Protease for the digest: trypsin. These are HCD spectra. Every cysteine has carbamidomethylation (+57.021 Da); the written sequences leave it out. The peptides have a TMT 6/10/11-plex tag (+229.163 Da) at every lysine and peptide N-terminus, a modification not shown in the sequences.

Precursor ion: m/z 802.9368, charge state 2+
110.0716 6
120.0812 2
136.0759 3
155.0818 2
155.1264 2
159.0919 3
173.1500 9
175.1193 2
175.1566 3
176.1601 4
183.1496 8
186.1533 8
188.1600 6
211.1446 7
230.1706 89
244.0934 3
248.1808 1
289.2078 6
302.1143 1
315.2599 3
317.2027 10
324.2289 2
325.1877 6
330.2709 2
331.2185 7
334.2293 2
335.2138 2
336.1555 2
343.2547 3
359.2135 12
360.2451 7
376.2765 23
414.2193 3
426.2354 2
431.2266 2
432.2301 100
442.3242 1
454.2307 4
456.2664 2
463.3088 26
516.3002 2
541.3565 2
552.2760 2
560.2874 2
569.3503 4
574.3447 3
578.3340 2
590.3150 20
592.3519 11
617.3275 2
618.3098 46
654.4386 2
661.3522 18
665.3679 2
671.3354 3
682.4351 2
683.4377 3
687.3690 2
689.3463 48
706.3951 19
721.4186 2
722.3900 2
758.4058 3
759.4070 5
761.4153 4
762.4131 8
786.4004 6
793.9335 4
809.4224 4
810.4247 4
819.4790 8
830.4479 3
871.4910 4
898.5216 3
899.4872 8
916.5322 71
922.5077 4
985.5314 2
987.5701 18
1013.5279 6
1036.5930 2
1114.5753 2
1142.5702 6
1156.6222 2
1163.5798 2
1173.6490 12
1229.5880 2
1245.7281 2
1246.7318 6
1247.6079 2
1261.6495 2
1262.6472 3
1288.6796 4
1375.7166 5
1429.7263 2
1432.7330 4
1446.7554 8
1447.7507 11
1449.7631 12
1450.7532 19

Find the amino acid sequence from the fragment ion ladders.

Precursor m/z = 802.9368, charge = 2+, neutral mass = 1603.859 Da.

y ladder (C-terminus first), start = water + proton (19.018):
y1 376.2765: +357.2587 = K(+229.16)
y2 463.3088: +87.0323 = S
y3 592.3519: +129.0431 = E
y4 706.3951: +114.0432 = N
y5 819.4790: +113.0839 = L/I
y6 916.5322: +97.0532 = P
y7 987.5701: +71.0379 = A
y8 1173.6490: +186.0789 = W
y9 1288.6796: +115.0306 = D
Subtract the last y ion from the whole peptide (MH+): 316.19 = S with the terminal +229.16

b series read N-terminus first; origin at a proton (1.007):
b1 317.2027: +316.1954 = S with the terminal +229.16
b2 432.2301: +115.0274 = D
b3 618.3098: +186.0797 = W
b4 689.3463: +71.0365 = A
b5 786.4004: +97.0541 = P
b6 899.4872: +113.0868 = L/I
b7 1013.5279: +114.0407 = N
b8 1142.5702: +129.0423 = E
The gap from the last b ion to the whole peptide (MH+, less water) is 444.29, which corresponds to a gap that fits K(+229.16) + S (order open)

The matched peptide is SDWAPLNESK, calculated mass 1603.861 Da. The masses do not tell L from I, so that choice is not read from the ladders.

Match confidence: 99%
Assigned peaks: 376.2765 [y1], 463.3088 [y2], 592.3519 [y3], 706.3951 [y4], 819.4790 [y5], 916.5322 [y6], 987.5701 [y7], 1173.6490 [y8], 1288.6796 [y9], 317.2027 [b1], 432.2301 [b2], 618.3098 [b3], 689.3463 [b4], 786.4004 [b5], 899.4872 [b6], 1013.5279 [b7], 1142.5702 [b8], 574.3447 [y3-18], 898.5216 [y6-18], 1156.6222 [y8-17], 414.2193 [b2-18], 671.3354 [b4-18], 289.2078 [a1], 590.3150 [a3], 661.3522 [a4], 758.4058 [a5], 871.4910 [a6], 985.5314 [a7], 1114.5753 [a8], 793.9335 [p-18^2+], 183.1496 [int(PL-28)], 211.1446 [int(PL)], 244.0934 [int(NE)], 302.1143 [int(DW)], 325.1877 [int(PLN)], 454.2307 [int(PLNE)], 159.0919 [immonium W], 230.1706 [whole tag]